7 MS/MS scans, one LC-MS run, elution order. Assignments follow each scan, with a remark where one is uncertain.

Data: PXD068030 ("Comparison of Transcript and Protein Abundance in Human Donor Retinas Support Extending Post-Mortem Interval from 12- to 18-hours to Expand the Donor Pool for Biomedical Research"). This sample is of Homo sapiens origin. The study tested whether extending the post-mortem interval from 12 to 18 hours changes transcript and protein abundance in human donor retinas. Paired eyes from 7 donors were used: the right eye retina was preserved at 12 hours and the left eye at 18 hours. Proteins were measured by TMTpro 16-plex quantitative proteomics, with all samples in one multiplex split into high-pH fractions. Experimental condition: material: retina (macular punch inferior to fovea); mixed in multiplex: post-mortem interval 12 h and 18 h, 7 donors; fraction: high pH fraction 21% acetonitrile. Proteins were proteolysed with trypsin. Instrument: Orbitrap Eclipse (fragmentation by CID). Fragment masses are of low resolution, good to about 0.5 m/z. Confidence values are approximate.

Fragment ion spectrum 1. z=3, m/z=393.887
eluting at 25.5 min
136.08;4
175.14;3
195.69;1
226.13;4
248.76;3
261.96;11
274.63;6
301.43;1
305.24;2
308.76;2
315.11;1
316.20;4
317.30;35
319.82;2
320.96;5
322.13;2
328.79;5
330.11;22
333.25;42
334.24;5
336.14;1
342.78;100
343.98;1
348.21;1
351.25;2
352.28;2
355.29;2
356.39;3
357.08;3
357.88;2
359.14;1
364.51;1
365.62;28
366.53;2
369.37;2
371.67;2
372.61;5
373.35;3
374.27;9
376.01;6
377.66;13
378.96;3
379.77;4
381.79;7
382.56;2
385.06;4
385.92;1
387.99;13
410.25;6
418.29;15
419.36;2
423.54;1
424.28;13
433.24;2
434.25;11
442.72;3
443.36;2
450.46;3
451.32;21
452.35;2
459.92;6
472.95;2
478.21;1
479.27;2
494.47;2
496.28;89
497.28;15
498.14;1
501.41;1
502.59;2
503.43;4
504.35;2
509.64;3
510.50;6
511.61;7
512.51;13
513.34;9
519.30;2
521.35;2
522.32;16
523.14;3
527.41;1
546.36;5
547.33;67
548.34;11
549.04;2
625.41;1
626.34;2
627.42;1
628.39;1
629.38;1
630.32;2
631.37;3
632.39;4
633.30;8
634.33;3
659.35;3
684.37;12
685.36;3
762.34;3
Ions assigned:
- y_1, 175.14
- y_3, 333.25
- y_4, 496.28
- y_5, 633.30
- y_5^2+, 317.30
- y_6, 762.34
- y_6^2+, 381.79
- b_1, 418.29
- b_2, 547.33
- b_3, 684.37
- b_3^2+, 342.78
- b_4^2+, 424.28
- y_3-NH3, 316.20
- a_2, 519.30
- precursor-H2O^3+, 387.99
- immonium Y, 136.08
- b_1 iso1, 419.36
- y_4 iso1, 497.28
- b_2 iso1, 548.34
- y_5 iso1, 634.33
- b_3 iso1, 685.36
Possible peptides:
1. (tmtpro)-IEHYASR (prob. 99%)

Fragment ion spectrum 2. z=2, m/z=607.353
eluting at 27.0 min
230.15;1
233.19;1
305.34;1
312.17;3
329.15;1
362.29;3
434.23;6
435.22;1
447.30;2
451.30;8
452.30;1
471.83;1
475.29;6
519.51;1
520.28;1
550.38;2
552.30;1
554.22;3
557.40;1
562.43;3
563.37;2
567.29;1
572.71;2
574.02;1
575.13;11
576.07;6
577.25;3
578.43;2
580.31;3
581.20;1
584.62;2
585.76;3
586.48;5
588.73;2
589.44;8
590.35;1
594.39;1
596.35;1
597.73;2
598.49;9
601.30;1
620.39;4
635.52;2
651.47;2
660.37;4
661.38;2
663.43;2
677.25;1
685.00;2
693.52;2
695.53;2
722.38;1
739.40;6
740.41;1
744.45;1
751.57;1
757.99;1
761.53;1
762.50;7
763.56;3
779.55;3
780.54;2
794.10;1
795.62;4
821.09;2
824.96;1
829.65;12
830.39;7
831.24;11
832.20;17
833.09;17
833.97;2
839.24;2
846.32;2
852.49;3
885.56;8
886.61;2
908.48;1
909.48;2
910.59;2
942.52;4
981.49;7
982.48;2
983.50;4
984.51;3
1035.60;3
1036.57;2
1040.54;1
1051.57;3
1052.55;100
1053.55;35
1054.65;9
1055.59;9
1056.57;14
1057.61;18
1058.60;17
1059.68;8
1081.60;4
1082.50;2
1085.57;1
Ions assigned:
- y_5, 554.22
- y_8, 852.49
- b_1, 362.29
- b_2, 475.29
- b_4, 660.37
- b_6, 885.56
- b_7, 942.52
- y_3-NH3, 312.17
- b_3-NH3, 586.48
- precursor-H2O^2+, 598.49
- b_4 iso1, 661.38
- b_6 iso1, 886.61
Possible peptides:
1. (tmtpro)-GIQGPQGPR (prob. 90%)

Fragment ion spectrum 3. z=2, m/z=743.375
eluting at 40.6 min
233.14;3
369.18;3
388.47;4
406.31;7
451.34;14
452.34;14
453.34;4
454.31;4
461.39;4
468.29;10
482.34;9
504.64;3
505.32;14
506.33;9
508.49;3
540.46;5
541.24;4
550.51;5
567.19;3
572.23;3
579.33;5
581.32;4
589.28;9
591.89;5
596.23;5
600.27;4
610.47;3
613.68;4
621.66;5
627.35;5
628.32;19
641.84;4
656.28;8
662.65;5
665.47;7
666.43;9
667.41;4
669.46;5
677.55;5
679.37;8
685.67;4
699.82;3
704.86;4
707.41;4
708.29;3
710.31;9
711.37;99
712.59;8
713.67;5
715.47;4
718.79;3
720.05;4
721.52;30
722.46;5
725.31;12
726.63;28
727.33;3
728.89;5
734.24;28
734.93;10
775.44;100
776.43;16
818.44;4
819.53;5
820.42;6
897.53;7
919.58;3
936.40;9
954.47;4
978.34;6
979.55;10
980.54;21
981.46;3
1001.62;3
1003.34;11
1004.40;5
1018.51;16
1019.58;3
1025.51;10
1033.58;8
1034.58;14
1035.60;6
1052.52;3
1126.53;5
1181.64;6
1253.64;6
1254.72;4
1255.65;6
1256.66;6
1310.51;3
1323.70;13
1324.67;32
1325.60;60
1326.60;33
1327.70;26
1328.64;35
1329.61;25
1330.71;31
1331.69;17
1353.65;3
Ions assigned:
- y_4, 461.39
- y_6, 589.28
- y_7, 775.44
- y_9, 1018.51
- b_1, 468.29
- b_2, 596.23
- b_3, 711.37
- b_4, 897.53
- b_5, 954.47
- b_6, 1025.51
- b_7, 1126.53
- y_6-NH3, 572.23
- b_2-NH3, 579.33
- b_5-H2O, 936.40
- precursor-H2O^2+, 734.24
- y_7 iso1, 776.43
- y_9 iso1, 1019.58
Possible peptides:
1. (tmtpro)-YQDWGATNAR (prob. 99%)

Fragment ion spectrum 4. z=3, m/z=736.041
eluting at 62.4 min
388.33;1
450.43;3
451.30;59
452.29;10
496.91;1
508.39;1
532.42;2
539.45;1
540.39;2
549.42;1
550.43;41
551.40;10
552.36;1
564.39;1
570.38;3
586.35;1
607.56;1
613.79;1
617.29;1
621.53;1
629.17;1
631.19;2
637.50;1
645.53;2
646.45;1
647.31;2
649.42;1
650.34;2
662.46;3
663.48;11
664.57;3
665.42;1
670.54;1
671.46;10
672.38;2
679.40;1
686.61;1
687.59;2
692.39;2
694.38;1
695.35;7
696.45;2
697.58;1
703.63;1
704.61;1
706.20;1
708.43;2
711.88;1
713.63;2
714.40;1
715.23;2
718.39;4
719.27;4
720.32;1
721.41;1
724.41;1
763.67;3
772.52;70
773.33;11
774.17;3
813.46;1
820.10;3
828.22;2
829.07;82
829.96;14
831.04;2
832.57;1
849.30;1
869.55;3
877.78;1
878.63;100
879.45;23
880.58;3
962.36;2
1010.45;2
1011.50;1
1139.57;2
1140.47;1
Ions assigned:
- y_1, 451.30
- y_2, 550.43
- y_3, 663.48
- b_6, 1010.45
- b_7^2+, 570.38
- b_9^2+, 671.46
- b_11^2+, 772.52
- b_12^2+, 829.07
- b_13^2+, 878.63
- y_2-H2O, 532.42
- b_13-H2O^2+, 869.55
- y_1 iso1, 452.29
- y_3 iso1, 664.57
- b_6 iso1, 1011.50
Possible peptides:
1. (tmtpro)-DMQPSM(ox)ESDMALVK(tmtpro) (prob. 70%)
2. (tmtpro)-DM(ox)QPSMESDMALVK(tmtpro) (prob. 30%)

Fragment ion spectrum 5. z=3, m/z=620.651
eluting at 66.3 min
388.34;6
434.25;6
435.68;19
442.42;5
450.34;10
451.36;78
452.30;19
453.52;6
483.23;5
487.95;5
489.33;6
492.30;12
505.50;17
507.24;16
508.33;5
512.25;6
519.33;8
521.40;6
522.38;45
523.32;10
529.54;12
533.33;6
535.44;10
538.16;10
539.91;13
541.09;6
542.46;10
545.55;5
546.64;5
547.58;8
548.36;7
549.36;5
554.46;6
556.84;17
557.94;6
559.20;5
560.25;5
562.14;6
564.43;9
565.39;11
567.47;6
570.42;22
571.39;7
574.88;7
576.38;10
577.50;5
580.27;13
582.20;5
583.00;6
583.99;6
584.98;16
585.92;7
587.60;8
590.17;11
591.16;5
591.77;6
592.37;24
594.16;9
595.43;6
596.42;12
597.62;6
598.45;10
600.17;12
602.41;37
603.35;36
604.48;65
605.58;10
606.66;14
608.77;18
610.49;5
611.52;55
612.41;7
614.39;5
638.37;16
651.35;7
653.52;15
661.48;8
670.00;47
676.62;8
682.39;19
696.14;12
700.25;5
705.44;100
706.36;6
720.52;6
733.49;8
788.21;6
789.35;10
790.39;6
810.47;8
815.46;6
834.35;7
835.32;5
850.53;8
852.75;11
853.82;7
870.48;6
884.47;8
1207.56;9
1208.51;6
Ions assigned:
- y_1, 451.36
- y_2, 522.38
- y_3, 653.52
- b_2, 533.33
- b_4, 834.35
- b_6^2+, 539.91
- b_7, 1207.56
- b_7^2+, 604.48
- b_8^2+, 670.00
- b_9^2+, 705.44
- y_1 iso1, 452.30
- y_2 iso1, 523.32
- b_7 iso1, 1208.51
Possible peptides:
1. (tmtpro)-DLDWDEEMAK(tmtpro) (prob. 90%)

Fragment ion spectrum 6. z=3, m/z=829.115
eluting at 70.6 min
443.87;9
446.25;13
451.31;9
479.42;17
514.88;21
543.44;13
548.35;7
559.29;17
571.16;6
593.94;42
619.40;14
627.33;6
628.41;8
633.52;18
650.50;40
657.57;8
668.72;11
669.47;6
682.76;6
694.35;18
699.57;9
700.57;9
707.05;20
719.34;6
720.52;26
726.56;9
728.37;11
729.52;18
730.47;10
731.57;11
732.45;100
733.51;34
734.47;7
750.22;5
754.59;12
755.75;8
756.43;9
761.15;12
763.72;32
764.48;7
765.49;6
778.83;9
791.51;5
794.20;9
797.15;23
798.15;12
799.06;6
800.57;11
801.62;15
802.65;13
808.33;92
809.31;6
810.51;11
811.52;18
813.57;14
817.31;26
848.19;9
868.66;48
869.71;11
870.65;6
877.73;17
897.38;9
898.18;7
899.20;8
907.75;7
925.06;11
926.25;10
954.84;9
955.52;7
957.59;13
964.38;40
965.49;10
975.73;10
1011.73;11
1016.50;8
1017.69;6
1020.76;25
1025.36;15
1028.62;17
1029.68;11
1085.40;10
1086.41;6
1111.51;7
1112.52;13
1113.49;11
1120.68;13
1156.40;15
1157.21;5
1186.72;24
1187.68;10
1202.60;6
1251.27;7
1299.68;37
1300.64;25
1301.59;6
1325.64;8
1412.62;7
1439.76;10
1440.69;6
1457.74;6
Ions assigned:
- y_4, 446.25
- y_5, 559.29
- y_10, 1016.50
- y_12, 1202.60
- y_13, 1299.68
- y_13^2+, 650.50
- y_15, 1457.74
- y_19^2+, 877.73
- b_3, 548.35
- b_4, 619.40
- b_5, 732.45
- b_8, 957.59
- b_9, 1028.62
- b_11, 1186.72
- b_11^2+, 593.94
- b_19^2+, 964.38
- b_20^2+, 1020.76
- b_22^2+, 1120.68
- b_23^2+, 1156.40
- y_17-H2O^2+, 791.51
- b_6-H2O, 811.52
- b_12-H2O^2+, 633.52
- b_14-H2O^2+, 726.56
- b_20-H2O^2+, 1011.73
- y_7 or y_15^2+, 729.52
- y_8 or y_17^2+, 800.57
- y_19-H2O^2+ or b_7-H2O, 868.66
- b_5 iso1, 733.51
- y_10 iso1, 1017.69
- b_9 iso1, 1029.68
- b_11 iso1, 1187.68
- y_13 iso1, 1300.64
Possible peptides:
1. (tmtpro)-SGVALPGAAGTPADSEAGLLEAAR (prob. 99%)

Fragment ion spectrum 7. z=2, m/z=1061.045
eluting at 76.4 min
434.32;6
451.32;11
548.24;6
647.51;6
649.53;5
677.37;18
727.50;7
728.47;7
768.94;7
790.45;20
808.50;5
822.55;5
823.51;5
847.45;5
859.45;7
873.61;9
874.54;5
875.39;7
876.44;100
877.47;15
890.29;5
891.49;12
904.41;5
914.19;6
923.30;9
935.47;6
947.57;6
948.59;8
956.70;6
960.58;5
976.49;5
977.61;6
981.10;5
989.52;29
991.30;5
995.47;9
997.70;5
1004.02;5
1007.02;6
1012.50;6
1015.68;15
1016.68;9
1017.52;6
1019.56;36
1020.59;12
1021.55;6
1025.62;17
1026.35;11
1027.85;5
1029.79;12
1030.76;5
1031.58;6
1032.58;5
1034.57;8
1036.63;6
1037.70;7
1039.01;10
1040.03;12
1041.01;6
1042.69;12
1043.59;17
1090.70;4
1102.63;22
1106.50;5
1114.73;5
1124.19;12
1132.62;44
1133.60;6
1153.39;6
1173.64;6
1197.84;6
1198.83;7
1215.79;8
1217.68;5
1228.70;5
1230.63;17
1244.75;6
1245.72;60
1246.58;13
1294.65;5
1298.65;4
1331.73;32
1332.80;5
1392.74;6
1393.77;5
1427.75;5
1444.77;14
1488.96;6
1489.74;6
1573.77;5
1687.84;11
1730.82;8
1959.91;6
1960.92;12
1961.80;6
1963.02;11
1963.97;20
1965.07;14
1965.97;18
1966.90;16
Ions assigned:
- y_7, 876.44
- y_8, 989.52
- y_9, 1102.63
- y_10, 1173.64
- y_11, 1230.63
- y_12, 1331.73
- y_13, 1444.77
- y_14, 1573.77
- y_15, 1687.84
- b_1, 434.32
- b_2, 548.24
- b_3, 677.37
- b_4, 790.45
- b_5, 891.49
- b_6, 948.59
- b_7, 1019.56
- b_8, 1132.62
- b_9, 1245.72
- b_13, 1730.82
- y_7-NH3, 859.45
- y_13-NH3, 1427.75
- b_5-H2O, 873.61
- b_8-H2O, 1114.73
- b_9-NH3, 1228.70
- y_7 iso1, 877.47
- b_7 iso1, 1020.59
- b_8 iso1, 1133.60
- b_9 iso1, 1246.58
- y_12 iso1, 1332.80
Possible peptides:
1. (tmtpro)-ENEITGALLPC(cam)LDESR (prob. 99%)